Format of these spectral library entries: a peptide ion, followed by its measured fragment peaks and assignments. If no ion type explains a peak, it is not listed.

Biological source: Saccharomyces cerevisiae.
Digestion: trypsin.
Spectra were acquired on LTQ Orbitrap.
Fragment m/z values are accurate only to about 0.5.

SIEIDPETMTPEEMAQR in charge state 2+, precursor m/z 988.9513
558.17	9	b5
655.41	8	b6
710.58	13	y12++
766.46	14	b7-H2O
784.48	40	b7
824.40	12	y14++
842.37	23	y7-H2O
860.57	100	y7
885.55	9	b8
888.92	20	y15++
945.57	62	y16++
961.49	61	y8
1016.53	21	b9
1089.53	12	a10
1099.46	8	b10-H2O
1117.48	29	b10
1419.59	78	y12
1534.65	13	y13
Reliability: firm

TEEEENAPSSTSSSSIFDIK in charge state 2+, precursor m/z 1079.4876
522.42	7	y4
715.16	3	b6-NH3
722.52	3	y6
732.39	3	b6
785.51	14	b7-H2O
786.47	8	b7-H2O M+1
803.36	14	b7
804.25	1	b7 M+1
896.59	5	y8
964.44	4	y18++
983.52	7	y9
987.41	2	b9
1171.60	5	y11
1337.67	4	y13-H2O
1355.67	100	y13
1356.83	10	y13 M+1
1426.76	13	y14
1436.61	1	b14
1540.69	7	y15
1618.65	5	b16-H2O
1636.67	5	b16
1783.71	4	b17
1898.76	7	b18
1899.79	1	b18 M+1
Reliability: firm

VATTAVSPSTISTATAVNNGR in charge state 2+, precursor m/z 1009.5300
426.41	5	b5-H2O
444.43	2	b5
460.34	18	y4
525.36	11	b6-H2O
543.42	5	b6
559.38	18	y5
612.31	11	b7-H2O or y6-H2O
630.40	17	y6 or b7
731.51	24	y7
732.52	3	y7 M+1
802.57	13	y8
874.12	4	y18++
903.58	9	y9
924.55	3	y19++
972.60	3	y10-H2O
973.54	5	y10-NH3
990.60	51	y10
1028.61	7	b11
1103.57	8	y11
1204.83	6	y12
1269.69	9	b14-H2O
1287.68	7	b14
1291.60	4	y13
1388.65	90	y14
1389.77	25	y14 M+1
1441.69	7	b16-H2O
1457.77	4	y15-H2O
1459.75	7	b16
1475.80	100	y15
1476.77	26	y15 M+1
1558.70	13	b17
1559.78	5	b17 M+1
1574.81	19	y16
1575.79	5	y16 M+1
1672.85	4	b18
Reliability: firm

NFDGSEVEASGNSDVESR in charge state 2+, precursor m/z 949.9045
391.30	13	y3
490.29	13	y4
605.28	10	y5
633.47	4	b6-NH3
650.30	5	b6
692.48	11	y6
731.33	9	b7-H2O
732.52	16	b7-NH3
749.32	12	b7
806.60	13	y7
846.45	5	y8-NH3
860.32	6	b8-H2O
861.30	14	b8-NH3
863.55	46	y8
864.48	11	y8 M+1
878.30	13	b8
884.10	7	y17-H2O++
931.45	20	b9-H2O
932.47	100	b9-NH3 or y9-H2O
1018.49	6	b10-H2O
1019.40	10	b10-NH3
1021.53	57	y10
1022.63	13	y10 M+1
1036.45	10	b10
1132.53	8	y11-H2O
1150.55	60	y11
1151.69	17	y11 M+1
1249.70	29	y12
1250.69	7	y12 M+1
1378.68	7	y13
1409.52	5	b14
1490.56	5	b15-H2O
1491.53	6	b15-NH3
1508.49	11	b15
1522.71	10	y15
1637.69	11	y16 or b16
Reliability: firm